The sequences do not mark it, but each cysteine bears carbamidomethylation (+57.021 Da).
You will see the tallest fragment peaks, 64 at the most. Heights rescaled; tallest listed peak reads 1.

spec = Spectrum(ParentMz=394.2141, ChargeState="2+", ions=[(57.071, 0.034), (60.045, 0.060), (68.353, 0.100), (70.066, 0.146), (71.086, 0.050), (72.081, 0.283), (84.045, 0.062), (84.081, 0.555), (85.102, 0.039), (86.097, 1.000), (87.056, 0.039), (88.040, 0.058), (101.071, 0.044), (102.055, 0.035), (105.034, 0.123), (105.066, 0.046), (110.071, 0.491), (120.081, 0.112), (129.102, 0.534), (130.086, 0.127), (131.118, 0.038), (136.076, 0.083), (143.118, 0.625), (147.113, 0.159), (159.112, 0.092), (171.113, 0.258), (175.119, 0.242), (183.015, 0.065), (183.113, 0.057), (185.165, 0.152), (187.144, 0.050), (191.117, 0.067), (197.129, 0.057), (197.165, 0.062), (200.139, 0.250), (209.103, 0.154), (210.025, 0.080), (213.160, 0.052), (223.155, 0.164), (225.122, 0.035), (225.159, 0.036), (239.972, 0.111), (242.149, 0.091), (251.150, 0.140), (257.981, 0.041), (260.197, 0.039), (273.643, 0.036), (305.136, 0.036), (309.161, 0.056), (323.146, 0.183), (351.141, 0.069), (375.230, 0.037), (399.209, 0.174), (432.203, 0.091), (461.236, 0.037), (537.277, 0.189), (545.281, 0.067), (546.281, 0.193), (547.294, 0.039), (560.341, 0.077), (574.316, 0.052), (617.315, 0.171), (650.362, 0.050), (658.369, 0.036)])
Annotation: y1+ 175.119, y3+ 399.209, y4+ 546.281, y4++ 273.643, y5+ 617.315, y5++ 309.161, b2+ 171.113, b3+ 242.149, a2+ 143.118, imm(S) 60.045, imm(L/I) 86.097, imm(H) 110.071, imm(F) 120.081
Candidate: GLAFSHR, 0.80
Measured neutral mass: 786.414 Da

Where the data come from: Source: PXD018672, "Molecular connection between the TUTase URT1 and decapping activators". Origin (species): Arabidopsis thaliana. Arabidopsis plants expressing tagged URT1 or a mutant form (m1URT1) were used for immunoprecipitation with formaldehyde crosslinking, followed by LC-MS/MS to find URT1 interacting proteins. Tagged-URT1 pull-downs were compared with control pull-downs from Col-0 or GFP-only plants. Enzymatic digestion was performed using trypsin.